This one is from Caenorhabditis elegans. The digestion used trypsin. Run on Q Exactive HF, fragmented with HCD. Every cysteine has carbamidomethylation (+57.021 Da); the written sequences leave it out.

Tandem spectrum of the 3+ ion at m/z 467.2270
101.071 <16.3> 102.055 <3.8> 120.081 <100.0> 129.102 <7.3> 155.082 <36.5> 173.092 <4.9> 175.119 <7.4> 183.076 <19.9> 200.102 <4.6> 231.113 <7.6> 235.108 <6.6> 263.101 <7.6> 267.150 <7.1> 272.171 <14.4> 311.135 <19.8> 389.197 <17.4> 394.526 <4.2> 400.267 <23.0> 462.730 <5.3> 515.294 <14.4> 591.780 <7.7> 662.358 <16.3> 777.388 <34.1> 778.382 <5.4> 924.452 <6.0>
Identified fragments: y1 at 175.119, y2 at 272.171, y3 at 400.267, y4 at 515.294, y5 at 662.358, y6 at 777.388, y6++ at 389.197, y7 at 924.452, y7++ at 462.730, y9-NH3++ at 591.780, b2-H2O at 183.076, b3-H2O at 311.135, a1 at 102.055, a2 at 173.092, internal-AQ at 200.102, internal-FD-CO at 235.108, internal-FD at 263.101, Imm-Q at 101.071, Imm-F at 120.081
Sequence: EAQFFDFDKPR
Conf.: 0.99
Mods: none
Formula: C65H90N16O19
Explained intensity: 83%
Bond coverage: 7 of 10
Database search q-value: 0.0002
Source protein: SCP domain-containing protein (CELE_F57B7.2, B6EU60)
Species: Caenorhabditis elegans
Measured neutral mass: 1398.659 Da